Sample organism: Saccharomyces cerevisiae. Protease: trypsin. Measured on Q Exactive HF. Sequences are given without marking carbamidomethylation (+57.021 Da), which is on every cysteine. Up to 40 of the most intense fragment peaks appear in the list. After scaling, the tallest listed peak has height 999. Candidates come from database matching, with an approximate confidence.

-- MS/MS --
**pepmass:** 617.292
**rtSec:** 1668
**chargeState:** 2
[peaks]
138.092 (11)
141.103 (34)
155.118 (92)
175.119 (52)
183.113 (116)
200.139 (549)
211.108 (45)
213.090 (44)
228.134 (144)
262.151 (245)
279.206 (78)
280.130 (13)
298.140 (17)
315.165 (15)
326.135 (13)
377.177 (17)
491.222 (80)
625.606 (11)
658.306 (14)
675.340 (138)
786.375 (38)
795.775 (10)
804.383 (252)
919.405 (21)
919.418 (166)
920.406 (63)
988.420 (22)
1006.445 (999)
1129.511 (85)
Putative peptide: NLSDEK(prop)NDSR (confidence 90%)
Backbone bonds with an ion: 8 of 9 | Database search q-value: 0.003 | Precursor neutral mass: 1232.569 Da | Residues whose order the peaks leave open: N1-L2
Ions assigned: {"y1": 175.12, "a2": 200.14, "b2-NH3": 211.11, "b2": 228.13, "y2": 262.15, "b3-NH3": 298.14, "b3": 315.17, "y3": 377.18, "y4": 491.22, "y5": 675.34, "y6-H2O": 786.38, "y6": 804.38, "y7": 919.41, "y8-H2O": 988.42, "y8": 1006.45}